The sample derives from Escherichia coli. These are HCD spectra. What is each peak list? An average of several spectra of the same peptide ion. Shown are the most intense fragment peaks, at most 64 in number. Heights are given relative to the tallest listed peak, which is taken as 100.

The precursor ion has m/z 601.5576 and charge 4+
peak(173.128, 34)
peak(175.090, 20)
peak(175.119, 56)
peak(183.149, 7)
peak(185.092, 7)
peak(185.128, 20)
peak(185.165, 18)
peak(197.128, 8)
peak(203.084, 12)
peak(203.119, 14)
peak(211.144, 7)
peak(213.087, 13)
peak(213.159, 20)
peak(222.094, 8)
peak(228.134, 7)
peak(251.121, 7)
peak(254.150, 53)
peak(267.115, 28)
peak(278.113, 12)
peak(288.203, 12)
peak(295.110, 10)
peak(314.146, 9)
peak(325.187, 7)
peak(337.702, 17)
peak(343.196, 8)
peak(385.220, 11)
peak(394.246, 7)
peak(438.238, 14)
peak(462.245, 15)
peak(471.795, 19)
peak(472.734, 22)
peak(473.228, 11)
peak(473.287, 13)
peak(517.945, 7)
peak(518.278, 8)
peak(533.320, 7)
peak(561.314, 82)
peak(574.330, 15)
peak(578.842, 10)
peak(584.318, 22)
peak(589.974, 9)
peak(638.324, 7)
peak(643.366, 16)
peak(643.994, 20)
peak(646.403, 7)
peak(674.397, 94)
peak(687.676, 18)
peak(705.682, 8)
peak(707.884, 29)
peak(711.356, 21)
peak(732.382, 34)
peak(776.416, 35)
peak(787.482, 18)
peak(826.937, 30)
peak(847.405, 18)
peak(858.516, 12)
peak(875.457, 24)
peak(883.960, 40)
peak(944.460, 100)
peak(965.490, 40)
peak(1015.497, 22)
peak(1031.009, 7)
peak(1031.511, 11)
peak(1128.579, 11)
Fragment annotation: y_1 (175.119) | b_3-H2O (254.150) | b_4-H2O (325.187) | b_4 (343.196) | internal DRL (385.220) | y_8 2+ (471.795) | y_4 (473.287) | y_13 3+ (517.945) | y_13 3+ iso1 (518.278) | y_5 (574.330) | y_10 2+ (578.842) | y_11 2+ (643.366) | y_16 3+ (643.994) | y_17 3+ (687.676) | y_12 2+ (707.884) | y_18 3+ (711.356) | y_13 2+ (776.416) | y_14 2+ (826.937) | y_15 2+ (883.960) | y_16 2+ (965.490) | y_17 2+ (1031.009) | y_17 2+ iso1 (1031.511)
Possible identities:
1. ASLAMYNTHEEVDRLVTGLQR | very high, 99%
Elemental formula: C102H167N31O34S; Monoisotopic mass: 2402.2012 Da; Share of listed intensity explained: 36%; Bonds covered: 13 of 20; Protein's organism: Escherichia coli